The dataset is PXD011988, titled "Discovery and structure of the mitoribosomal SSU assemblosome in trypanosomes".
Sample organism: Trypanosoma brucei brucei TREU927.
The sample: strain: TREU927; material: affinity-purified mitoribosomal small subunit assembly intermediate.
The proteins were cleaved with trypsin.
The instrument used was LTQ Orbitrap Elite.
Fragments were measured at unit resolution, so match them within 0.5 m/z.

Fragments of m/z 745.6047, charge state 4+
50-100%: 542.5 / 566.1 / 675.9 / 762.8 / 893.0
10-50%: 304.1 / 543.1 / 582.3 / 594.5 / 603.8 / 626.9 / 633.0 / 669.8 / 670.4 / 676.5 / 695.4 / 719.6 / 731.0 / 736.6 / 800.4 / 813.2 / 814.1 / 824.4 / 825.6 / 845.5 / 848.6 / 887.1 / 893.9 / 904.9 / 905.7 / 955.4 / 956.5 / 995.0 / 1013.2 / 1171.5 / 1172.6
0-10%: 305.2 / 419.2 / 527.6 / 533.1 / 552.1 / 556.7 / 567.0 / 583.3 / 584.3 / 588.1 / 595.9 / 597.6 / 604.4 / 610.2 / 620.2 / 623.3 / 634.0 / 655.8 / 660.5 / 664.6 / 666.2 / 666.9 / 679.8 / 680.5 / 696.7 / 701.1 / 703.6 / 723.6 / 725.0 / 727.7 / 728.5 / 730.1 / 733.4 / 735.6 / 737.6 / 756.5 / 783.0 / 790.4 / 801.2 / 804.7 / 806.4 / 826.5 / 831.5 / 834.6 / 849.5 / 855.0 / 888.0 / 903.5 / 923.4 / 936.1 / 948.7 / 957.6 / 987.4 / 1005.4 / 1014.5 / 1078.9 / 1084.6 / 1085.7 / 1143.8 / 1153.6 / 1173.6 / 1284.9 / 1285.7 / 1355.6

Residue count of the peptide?
25 residues in total.

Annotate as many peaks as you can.
304.1 (y2), 419.2 (y3), 582.3 (y4), 695.4 (y5), 824.4 (y6), 955.4 (y7), 1084.6 (y8), 1171.5 (y9), 1355.6 (y11), 588.1 (b10++), 623.3 (b11++), 679.8 (b12++), 813.2 (b14++), 542.5 (b14+++), 848.6 (b15++), 566.1 (b15+++), 904.9 (b16++), 603.8 (b16+++), 948.7 (b17++), 633.0 (b17+++), 1013.2 (b18++), 675.9 (b18+++), 719.6 (b19+++), 762.8 (b20+++), 800.4 (b21+++), 893.0 (b23+++), 806.4 (y6-H2O), 583.3 (y4 iso1), 825.6 (y6 iso1), 956.5 (y7 iso1), 1085.7 (y8 iso1), 1172.6 (y9 iso1)

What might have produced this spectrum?
#1 GVNRFEAERDAIEHALSEMELYDER (99%)